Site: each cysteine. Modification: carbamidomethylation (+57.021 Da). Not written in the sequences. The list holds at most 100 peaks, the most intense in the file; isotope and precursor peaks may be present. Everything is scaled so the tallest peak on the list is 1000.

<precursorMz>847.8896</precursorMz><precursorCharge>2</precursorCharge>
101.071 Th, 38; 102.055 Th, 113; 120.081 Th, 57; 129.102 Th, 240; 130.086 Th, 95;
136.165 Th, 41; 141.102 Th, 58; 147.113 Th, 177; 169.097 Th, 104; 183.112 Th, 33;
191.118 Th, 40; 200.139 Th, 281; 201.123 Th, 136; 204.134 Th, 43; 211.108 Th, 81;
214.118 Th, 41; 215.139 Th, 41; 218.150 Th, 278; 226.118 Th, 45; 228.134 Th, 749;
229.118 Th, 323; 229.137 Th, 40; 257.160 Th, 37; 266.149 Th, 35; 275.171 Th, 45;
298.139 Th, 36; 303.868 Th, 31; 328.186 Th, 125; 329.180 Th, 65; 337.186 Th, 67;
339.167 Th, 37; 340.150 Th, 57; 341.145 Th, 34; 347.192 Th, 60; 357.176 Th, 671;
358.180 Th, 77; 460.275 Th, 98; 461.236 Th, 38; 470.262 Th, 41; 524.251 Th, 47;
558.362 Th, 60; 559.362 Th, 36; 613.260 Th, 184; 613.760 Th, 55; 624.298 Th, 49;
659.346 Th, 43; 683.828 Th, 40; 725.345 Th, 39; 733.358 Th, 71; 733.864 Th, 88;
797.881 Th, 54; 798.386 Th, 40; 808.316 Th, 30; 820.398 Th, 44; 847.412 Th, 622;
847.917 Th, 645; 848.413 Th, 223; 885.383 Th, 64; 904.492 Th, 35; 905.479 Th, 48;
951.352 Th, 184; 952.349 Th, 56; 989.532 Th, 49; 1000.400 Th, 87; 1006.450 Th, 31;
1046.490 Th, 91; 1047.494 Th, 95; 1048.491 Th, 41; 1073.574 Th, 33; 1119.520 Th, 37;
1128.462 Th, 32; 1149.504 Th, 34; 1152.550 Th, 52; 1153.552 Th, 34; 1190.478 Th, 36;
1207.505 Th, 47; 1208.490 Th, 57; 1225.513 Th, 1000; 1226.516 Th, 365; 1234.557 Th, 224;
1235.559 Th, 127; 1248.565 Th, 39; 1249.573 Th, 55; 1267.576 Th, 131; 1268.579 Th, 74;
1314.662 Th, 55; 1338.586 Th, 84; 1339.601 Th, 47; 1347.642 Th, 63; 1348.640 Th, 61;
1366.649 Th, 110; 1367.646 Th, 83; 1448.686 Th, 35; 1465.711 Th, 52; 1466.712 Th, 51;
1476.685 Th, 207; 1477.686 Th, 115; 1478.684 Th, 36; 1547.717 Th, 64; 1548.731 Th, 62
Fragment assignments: 147.11 y1, 275.17 y2, 461.24 y4, 624.30 y5, 725.35 y6, 885.38 y7, 1000.40 y8, 1128.46 y9, 1225.51 y10, 613.26 y10^2, 1338.59 y11, 228.13 b2, 357.18 b3, 470.26 b4, 129.10 y1-H2O, 130.09 y1-NH3, 257.16 y2-H2O, 1207.51 y10-H2O, 1208.49 y10-NH3, 211.11 b2-NH3, 339.17 b3-H2O, 340.15 b3-NH3, 200.14 a2, 329.18 a3, 226.12 int PQ, 341.15 int PQD, 101.07 immonium Q, 102.06 immonium E, 229.14 b2+i, 358.18 b3+i, 613.76 y10^2+i, 1226.52 y10+i, 1339.60 y11+i
Top hit: NLEIPQDCTYADQK
Certainty: 0.99
Chemical formula: C71H111N19O27S
Mass error: +1.7 ppm
Bonds covered: 11 of 13
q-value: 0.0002
Source protein: Probable ATP-dependent RNA helicase DDX60 (DDX60, Q8IY21)
Observed mass: 1693.765 Da
Residues the ladder does not order: N1-L2, A11-D12

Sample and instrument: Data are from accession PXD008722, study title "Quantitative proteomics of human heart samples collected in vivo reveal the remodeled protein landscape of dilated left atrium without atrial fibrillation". Taxon: Homo sapiens. The sample: material: right atrium biopsy; clinical group: mitral valve regurgitation; fraction: 6. Digested with trypsin. Measured on Q Exactive (HCD).